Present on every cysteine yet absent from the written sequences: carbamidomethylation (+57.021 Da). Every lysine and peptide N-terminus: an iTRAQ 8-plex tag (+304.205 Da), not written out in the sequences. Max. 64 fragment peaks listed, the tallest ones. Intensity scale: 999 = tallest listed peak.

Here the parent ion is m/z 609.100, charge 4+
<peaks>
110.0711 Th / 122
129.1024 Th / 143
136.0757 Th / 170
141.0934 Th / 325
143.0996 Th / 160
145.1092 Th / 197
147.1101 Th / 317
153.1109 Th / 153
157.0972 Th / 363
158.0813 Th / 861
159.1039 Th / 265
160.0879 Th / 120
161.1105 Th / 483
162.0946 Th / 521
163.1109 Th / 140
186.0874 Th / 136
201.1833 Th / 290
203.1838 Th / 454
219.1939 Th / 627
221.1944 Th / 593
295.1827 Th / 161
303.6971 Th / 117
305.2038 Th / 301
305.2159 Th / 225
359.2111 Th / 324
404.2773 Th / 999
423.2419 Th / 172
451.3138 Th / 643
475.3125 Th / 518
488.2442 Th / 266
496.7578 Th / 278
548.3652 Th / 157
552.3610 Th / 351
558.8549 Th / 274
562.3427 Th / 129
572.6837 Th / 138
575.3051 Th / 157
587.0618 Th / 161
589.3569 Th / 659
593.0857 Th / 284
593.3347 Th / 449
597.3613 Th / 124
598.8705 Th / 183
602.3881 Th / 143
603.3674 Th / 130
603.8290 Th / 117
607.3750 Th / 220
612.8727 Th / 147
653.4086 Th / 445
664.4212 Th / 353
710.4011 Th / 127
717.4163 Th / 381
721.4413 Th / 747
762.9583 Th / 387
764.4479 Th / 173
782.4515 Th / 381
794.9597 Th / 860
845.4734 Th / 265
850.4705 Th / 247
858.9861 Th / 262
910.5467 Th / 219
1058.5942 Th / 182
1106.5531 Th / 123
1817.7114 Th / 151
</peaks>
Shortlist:
1. VANQQM(+15.99)NIKETTK [0.99]
Theoretical neutral mass: 2432.3825 Da
Cleavages seen: 11 of 12
Observed mass: 2432.371 Da
Order not fixed by the main ion series: I8-K9
Matched peaks: 451.3138: y1, 552.3610: y2, 653.4086: y3, 782.4515: y4, 664.4212: y6^2, 721.4413: y7^2, 794.9597: y8^2, 858.9861: y9^2, 404.2773: b1, 475.3125: b2, 589.3569: b3, 717.4163: b4, 845.4734: b5, 1106.5531: b7, 764.4479: y4-H2O, 598.8705: y5-H2O^2, 762.9583: y8-CH4SO^2, 850.4705: y9-NH3^2, 305.2159: tag ion

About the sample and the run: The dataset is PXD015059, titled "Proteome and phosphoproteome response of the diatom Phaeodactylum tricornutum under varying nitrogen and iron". Organism: Phaeodactylum tricornutum. Conditions of this sample: material: cells; fraction: fraction 2. Instrument: LTQ Orbitrap Velos.